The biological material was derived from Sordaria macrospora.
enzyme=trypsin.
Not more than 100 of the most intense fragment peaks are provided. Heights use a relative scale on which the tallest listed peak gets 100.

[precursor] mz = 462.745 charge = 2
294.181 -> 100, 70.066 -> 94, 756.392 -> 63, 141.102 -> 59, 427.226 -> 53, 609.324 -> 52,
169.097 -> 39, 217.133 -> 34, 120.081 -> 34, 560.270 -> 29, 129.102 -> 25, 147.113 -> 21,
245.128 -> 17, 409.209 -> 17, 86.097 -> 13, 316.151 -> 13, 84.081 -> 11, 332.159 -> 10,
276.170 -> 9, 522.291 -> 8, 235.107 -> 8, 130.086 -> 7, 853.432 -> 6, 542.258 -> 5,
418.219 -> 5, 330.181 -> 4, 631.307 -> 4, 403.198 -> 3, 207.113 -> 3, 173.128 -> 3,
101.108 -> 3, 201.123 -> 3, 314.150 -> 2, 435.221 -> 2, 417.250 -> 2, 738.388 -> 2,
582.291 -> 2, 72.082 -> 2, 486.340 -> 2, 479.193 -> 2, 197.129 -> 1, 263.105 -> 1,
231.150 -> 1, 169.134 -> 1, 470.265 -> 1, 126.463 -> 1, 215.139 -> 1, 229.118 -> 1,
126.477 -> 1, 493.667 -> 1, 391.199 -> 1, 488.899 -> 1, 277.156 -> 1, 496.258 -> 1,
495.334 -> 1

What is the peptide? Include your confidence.
APFSIDFK, probability 99%

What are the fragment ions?
imm. P 70.066; imm. K-NH3 84.081; imm. L/I 86.097; imm. K 101.108; imm. F 120.081; y1-H2O 129.102; y1-NH3 130.086; a2 141.102; y1 147.113; b2 169.097; SI-CO internal 173.128; SI internal 201.123; FS-CO internal 207.113; PF-CO internal 217.133; ID internal 229.118; FS internal 235.107; PF internal 245.128; DF internal 263.105; y2-H2O 276.170; y2-NH3 277.156; y2 294.181; PFS-H2O internal 314.150; SID internal 316.151; PFS internal 332.159; y3-H2O 391.199; b4 403.198; y3 409.209; y7-H2O++ 418.219; y7++ 427.226; y4 522.291; PFSID internal 560.270; y5 609.324; b6 631.307; y6-H2O 738.388; y6 756.392

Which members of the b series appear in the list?
b2, b4 and b6.

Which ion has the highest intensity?
The signal at m/z 294.181 is annotated y2: the last 2 residues (FK), charge 1+.

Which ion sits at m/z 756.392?
m/z: 756.392 | Ion: y6 | Description: the last 6 residues (FSIDFK), charge 1+

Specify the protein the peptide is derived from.
alpha-glucosidase (SMACR_04391, A0A8S8ZR79), residues 182 to 189.